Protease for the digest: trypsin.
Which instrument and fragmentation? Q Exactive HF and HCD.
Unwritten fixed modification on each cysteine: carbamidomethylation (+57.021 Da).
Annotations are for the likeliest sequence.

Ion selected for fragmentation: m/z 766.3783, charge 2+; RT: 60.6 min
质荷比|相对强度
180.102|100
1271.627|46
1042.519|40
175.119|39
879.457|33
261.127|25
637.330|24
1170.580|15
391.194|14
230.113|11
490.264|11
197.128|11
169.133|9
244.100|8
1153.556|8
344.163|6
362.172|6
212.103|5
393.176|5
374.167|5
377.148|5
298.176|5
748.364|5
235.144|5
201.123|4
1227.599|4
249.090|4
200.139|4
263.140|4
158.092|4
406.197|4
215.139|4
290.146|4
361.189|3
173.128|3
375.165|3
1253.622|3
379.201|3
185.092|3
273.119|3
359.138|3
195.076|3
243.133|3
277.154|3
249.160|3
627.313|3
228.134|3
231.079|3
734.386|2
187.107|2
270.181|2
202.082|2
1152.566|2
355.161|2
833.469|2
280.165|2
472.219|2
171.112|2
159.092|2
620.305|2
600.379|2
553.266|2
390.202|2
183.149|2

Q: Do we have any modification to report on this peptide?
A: Yes, specifically oxidation on M2.

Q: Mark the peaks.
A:
ion	m/z
y1 +R	175.119
y2 +D	290.146
y3 +T	391.194
y4 +V	490.264
y5 +F	637.330
y7 +LE	879.457
y8 +Y	1042.519
y9 +Q	1170.580
y10 +T	1271.627
b2 +LM[Oxidation]	261.127
b3 +T	362.172
y1-NH3	158.092
y2-NH3	273.119
y3-NH3	374.167
y5-NH3	620.305
y9-H2O	1152.566
y9-NH3	1153.556
y10-H2O	1253.622
y10-H2O(2+)	627.313
b2-CH4SO	197.128
b3-CH4SO	298.176
b3-H2O	344.163
b4-H2O	472.219
b6-H2O	748.364
int. VT-CO	173.128
int. VT	201.123
int. TQ-H2O	212.103
int. LE-CO	215.139
int. TQ	230.113
int. M[Oxidation]T-H2O	231.079
int. LE	243.133
int. M[Oxidation]T	249.090
int. YL-CO	249.160
int. YL	277.154
int. M[Oxidation]TQ-H2O	359.138
int. TQY-H2O	375.165
int. M[Oxidation]TQ	377.148
int. LEF	390.202
int. TQY	393.176
int. YLE	406.197
int. YLEF	553.266

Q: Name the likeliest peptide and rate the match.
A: {"LM[Oxidation]TQYLEFVTDR": 0.99}

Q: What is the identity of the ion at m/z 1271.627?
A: m/z 1271.627 corresponds to y10, i.e. the last 10 residues (TQYLEFVTDR), charge 1+.

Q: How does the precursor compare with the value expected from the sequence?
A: theoretical_mz=766.3767; error=+2.1 ppm.

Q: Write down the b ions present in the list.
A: b2 and b3.

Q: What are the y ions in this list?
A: y1, y2, y3, y4, y5, y7, y8, y9 and y10.